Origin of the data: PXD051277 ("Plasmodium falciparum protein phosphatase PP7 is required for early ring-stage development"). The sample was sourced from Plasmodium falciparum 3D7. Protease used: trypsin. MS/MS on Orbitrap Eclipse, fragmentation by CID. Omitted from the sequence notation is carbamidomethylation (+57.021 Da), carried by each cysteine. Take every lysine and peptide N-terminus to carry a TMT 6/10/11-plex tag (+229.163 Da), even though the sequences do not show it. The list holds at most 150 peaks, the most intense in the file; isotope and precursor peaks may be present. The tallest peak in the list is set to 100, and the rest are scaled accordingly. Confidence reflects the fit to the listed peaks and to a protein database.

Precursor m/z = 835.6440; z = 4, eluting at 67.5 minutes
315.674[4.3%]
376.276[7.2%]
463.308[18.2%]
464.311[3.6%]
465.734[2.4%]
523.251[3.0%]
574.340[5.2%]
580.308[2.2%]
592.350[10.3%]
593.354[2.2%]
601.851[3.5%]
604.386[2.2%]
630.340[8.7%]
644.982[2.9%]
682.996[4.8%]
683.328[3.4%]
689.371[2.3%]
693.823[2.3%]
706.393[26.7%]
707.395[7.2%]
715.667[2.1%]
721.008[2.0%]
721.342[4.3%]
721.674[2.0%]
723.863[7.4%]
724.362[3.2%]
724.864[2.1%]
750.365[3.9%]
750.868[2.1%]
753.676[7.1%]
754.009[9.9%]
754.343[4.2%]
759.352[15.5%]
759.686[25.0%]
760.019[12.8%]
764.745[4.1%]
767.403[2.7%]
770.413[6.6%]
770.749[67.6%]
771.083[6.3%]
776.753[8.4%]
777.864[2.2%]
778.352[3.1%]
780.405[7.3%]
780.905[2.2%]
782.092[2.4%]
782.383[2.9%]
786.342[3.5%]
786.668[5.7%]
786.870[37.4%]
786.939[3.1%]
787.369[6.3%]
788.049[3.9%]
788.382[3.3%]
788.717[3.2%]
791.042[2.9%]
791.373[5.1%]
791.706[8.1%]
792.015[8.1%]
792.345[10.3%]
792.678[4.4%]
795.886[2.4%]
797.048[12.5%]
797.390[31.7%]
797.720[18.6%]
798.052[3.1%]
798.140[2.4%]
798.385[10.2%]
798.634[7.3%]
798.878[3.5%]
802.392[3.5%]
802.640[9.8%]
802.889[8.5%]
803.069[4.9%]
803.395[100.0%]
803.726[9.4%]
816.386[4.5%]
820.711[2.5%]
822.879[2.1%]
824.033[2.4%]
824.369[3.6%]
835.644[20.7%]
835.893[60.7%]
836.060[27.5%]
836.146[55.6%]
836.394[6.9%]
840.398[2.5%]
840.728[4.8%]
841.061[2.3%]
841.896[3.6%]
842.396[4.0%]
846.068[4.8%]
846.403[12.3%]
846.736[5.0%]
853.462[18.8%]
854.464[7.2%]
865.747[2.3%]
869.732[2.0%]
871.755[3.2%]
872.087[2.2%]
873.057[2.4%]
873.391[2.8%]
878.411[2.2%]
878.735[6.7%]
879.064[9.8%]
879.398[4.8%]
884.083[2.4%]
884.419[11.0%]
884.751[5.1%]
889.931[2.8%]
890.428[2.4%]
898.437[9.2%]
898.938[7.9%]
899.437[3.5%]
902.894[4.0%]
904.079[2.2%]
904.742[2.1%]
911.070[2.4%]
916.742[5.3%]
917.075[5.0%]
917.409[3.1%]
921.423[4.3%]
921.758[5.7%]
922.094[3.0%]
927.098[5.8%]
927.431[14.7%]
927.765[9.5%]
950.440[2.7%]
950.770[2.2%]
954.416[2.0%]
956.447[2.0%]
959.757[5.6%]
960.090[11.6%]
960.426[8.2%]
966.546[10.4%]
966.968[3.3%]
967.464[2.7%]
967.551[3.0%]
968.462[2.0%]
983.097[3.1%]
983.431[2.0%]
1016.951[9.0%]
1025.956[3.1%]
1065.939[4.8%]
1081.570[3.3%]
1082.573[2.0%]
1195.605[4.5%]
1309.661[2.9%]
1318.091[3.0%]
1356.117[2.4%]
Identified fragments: prec++++ iso1 835.893, prec++++ iso2 836.146, y4 706.393, prec++++ 835.644, y5 853.462, y2 463.308, b21+++ iso1 960.090, y6 966.546, y3 592.350, b17+++ iso1 792.345, b19+++ iso1 879.064, b13-H3PO4++ 898.437, b3 630.340, b21+++ iso2 960.426, b17+++ 792.015, b13-H3PO4++ iso1 898.938, y10++ 723.863, y11++ 780.405, y1 376.276, y5 iso1 854.464, y4 iso1 707.395, prec++++ iso3 836.394, b19+++ 878.735, b21+++ 959.757, b20+++ 916.742, y3-H2O 574.340, b20+++ iso1 917.075, b19+++ iso2 879.398, y8 1195.605, b17+++ iso2 792.678, b3++ 315.674, b12-H3PO4++ iso1 842.396, b10++ 750.365, b12-H3PO4++ 841.896, y2 iso1 464.311, b13-H3PO4++ iso2 899.437, b14-H3PO4++ 966.968, y7 1081.570, y10++ iso1 724.362, b20+++ iso2 917.409, y6 iso1 967.551, y9 1309.661, b14-H3PO4++ iso1 967.464, b5++ 465.734, b9++ 693.823, y4-NH3 689.371, y20+++ 904.079, y3 iso1 593.354, y11++ iso1 780.905, b10++ iso1 750.868, y10++ iso2 724.864, y7 iso1 1082.573
Proposed peptide: REDYHNNNNINS[+79.9663]IHNNDLFNESK
Confidence: almost certain
Mods: phosphorylation on S12; Elemental formula: C132[13C]8H214N41[15N]2O50P; Theoretical neutral mass: 3338.5471 Da; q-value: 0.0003; Species: Plasmodium falciparum